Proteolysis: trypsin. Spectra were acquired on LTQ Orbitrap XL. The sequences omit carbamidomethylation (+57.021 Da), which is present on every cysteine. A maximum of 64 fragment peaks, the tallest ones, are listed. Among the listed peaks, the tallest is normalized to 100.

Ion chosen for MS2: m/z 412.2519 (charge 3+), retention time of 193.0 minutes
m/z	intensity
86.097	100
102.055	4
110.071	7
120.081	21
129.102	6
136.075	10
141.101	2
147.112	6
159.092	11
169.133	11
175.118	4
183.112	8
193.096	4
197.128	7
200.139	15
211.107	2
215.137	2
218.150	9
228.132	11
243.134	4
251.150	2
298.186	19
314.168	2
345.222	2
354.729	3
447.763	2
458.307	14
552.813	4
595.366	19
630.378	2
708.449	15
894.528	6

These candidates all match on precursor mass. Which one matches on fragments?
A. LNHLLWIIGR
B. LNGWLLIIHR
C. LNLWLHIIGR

C (LNLWLHIIGR). Per candidate, the matched b and y ions number 4 for A, 2 for B and 10 for C.

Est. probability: 0.99
Interpreted peaks:
  86.10 L/I immonium
  110.07 H immonium
  159.09 W immonium
  175.12 y1
  200.14 a2
  211.11 b2-17
  228.13 b2
  251.15 int(LH)
  298.19 y5^2+
  345.22 y3
  354.73 y6^2+
  447.76 y7^2+
  458.31 y4
  552.81 y9-17^2+
  595.37 y5
  708.45 y6
  894.53 y7